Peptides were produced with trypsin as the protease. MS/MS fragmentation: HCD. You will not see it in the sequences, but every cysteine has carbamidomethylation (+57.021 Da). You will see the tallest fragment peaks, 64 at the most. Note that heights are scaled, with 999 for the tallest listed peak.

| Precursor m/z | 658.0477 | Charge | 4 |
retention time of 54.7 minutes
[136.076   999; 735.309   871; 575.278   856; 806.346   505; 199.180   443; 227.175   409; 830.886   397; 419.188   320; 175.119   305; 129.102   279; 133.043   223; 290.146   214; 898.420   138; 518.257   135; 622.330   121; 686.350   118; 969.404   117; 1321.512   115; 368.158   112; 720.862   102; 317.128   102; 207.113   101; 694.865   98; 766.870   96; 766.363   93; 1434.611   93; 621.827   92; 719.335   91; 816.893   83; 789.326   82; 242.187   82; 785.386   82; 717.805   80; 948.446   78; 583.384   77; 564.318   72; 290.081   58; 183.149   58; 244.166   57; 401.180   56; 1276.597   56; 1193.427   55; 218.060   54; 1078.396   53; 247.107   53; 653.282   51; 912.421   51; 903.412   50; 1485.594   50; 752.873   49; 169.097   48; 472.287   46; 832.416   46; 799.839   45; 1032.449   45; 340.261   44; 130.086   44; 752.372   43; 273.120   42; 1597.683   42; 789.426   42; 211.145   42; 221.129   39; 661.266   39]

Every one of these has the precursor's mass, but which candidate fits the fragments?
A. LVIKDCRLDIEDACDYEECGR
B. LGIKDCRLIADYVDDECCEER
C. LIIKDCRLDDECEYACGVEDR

Option C, LIIKDCRLDDECEYACGVEDR.

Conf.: 0.99
Annotation: 133.04 -> C(cam) immonium, 136.08 -> Y immonium, 175.12 -> y1, 199.18 -> a2, 218.06 -> internal CG, 227.18 -> b2, 242.19 -> internal IK, 273.12 -> y2-NH3, 290.08 -> internal EC, 290.15 -> y2, 317.13 -> internal CGV, 340.26 -> b3, 368.16 -> y6++, 401.18 -> y3-H2O, 419.19 -> y3, 518.26 -> y4, 564.32 -> b9++, 575.28 -> y5, 583.38 -> b5, 621.83 -> b10++, 622.33 -> b10++ isotope, 686.35 -> b11++, 735.31 -> y6, 766.36 -> b12++, 766.87 -> b12++ isotope, 789.33 -> y7-NH3, 806.35 -> y7, 830.89 -> b13++, 903.41 -> b14-H2O++, 912.42 -> b14++, 969.40 -> y8